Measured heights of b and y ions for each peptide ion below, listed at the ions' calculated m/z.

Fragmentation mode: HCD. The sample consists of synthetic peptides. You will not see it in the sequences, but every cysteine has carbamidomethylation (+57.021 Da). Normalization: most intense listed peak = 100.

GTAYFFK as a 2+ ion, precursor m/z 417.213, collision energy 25
147.113   10 y1
159.076   29 b2
230.114   1 b3
294.181   23 y2
338.179   3 y5++
388.703   5 y6++
441.250   29 y3
604.313   46 y4
675.350   100 y5

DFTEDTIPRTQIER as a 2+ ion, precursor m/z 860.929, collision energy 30
175.119   31 y1
263.103   2 b2
364.150   3 b3
450.257   10 y7++
557.322   81 y9++
614.836   20 y10++
709.268   3 b6
729.881   3 y12++
803.415   100 y13++
899.506   3 y7
1546.738   21 b13

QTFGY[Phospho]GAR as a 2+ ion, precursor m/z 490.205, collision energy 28
175.119   10 y1
230.114   7 b2
246.156   2 y2
302.118   6 y5++
303.178   18 y3
375.652   37 y6++
546.207   17 y4
603.229   100 y5
750.297   59 y6
851.345   10 y7

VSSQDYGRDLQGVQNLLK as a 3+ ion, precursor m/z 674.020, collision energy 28
147.113   7 y1
187.108   29 b2
260.197   7 y2
373.281   2 y3
402.198   2 b4
450.269   2 y8++
487.324   4 y4
504.723   3 b9++
517.225   3 b5
561.265   2 b10++
615.382   11 y5
625.294   2 b11++
642.375   1 y11++
653.805   2 b12++
670.886   25 y12++
714.451   4 y6
752.418   48 y13++
771.472   32 y7
809.931   71 y14++
873.960   28 y15++
880.932   2 b16++
899.531   9 y8
917.476   100 y16++
960.992   95 y17++
1008.438   2 b9
1012.615   3 y9
1121.522   4 b10
1306.602   1 b12

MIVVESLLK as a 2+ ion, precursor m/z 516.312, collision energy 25
147.113   2 y1
245.132   48 b2
260.197   1 y2
344.200   9 b3
394.250   4 y7++
450.792   2 y8++
460.313   4 y4
589.356   11 y5
688.424   30 y6
787.492   100 y7
900.576   10 y8

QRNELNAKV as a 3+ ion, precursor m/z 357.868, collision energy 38
118.086   12 y1
200.109   3 b3++
246.181   76 y2
264.630   3 b4++
285.167   39 b2
317.218   23 y3
399.210   55 b3
431.261   22 y4
528.253   100 b4
544.345   1 y5
641.337   5 b5
755.379   1 b6
826.417   3 b7

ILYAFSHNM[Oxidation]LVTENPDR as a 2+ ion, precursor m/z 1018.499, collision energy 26
175.119   47 y1
227.175   7 b2
387.199   47 y3
390.239   33 b3
461.276   13 b4
501.242   60 y4
608.344   13 b5
630.284   13 y5
714.830   27 y12++
731.332   93 y6
788.365   47 y13++
823.883   73 y14++
830.400   33 y7
832.435   13 b7
905.415   100 y15++
943.484   80 y8
946.478   13 b8
961.957   7 y16++
1090.520   33 y9
1093.514   13 b9
1204.563   40 y10
1206.598   13 b10
1305.666   47 b11
1341.622   33 y11
1428.654   27 y12

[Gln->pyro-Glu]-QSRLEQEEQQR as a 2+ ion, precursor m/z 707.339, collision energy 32
175.119   100 y1
303.178   52 y2
355.172   30 b3
427.704   7 b7++
468.257   13 b4
597.299   60 b5
608.307   7 y9++
689.321   41 y5
725.358   30 b6
817.380   68 y6
854.400   64 b7
946.422   42 y7
983.443   83 b8
1059.506   32 y8
1111.501   36 b9
1239.560   27 b10

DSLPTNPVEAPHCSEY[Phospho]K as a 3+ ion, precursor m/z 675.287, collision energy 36
147.113   24 y1
203.066   32 b2
390.142   35 y2
452.157   12 y6++
500.683   21 y7++
519.185   4 y3
536.202   8 y8++
600.723   18 y9++
606.217   25 y4
650.257   13 y10++
698.784   72 y11++
755.805   12 y12++
766.248   32 y5
854.855   13 y14++
903.307   36 y6
1000.359   100 y7
1071.396   39 y8
1200.439   18 y9
1299.508   16 y10
1396.560   32 y11

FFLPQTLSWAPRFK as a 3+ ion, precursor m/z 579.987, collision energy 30
147.113   1 y1
274.171   1 y4++
295.144   57 b2
402.729   1 y6++
408.228   4 b3
446.245   2 y7++
547.335   23 y4
553.311   4 y9++
617.341   8 y10++
618.372   15 y5
665.867   100 y11++
722.409   33 y12++
734.387   2 b6
795.943   3 y13++
804.452   13 y6
891.484   23 y7
1004.568   8 y8
1105.615   16 y9
1233.674   3 y10

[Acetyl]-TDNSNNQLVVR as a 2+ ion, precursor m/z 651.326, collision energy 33
175.119   86 y1
274.187   100 y2
373.135   6 b3
373.256   72 y3
460.167   11 b4
486.340   48 y4
614.398   31 y5
688.253   7 b6
728.441   43 y6
816.312   6 b7
842.484   43 y7
929.516   36 y8
1043.559   11 y9

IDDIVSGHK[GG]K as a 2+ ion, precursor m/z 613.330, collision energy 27
147.113   9 y1
229.118   17 b2
335.685   2 y5++
344.145   75 b3
385.219   6 y6++
389.251   14 y2
441.761   10 y7++
457.229   27 b4
499.275   42 y8++
526.310   9 y3
540.278   2 b9++
556.298   20 b5
556.788   46 y9++
583.331   27 y4
643.330   2 b6
670.363   100 y5
700.351   2 b7
769.432   95 y6
837.410   6 b8
882.516   14 y7
997.543   24 y8
1079.548   9 b9
1112.569   18 y9

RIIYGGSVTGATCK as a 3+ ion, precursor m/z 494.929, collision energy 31
147.113   37 y1
270.192   4 b2
302.184   6 b5++
307.143   20 y2
319.152   16 y6++
330.695   3 b6++
374.211   5 b7++
383.277   19 b3
408.191   19 y3
474.269   20 b9++
479.228   21 y4
536.250   75 y5
546.340   13 b4
603.361   11 b5
637.297   100 y6
660.383   31 b6
736.366   11 y7
747.415   75 b7
846.483   23 b8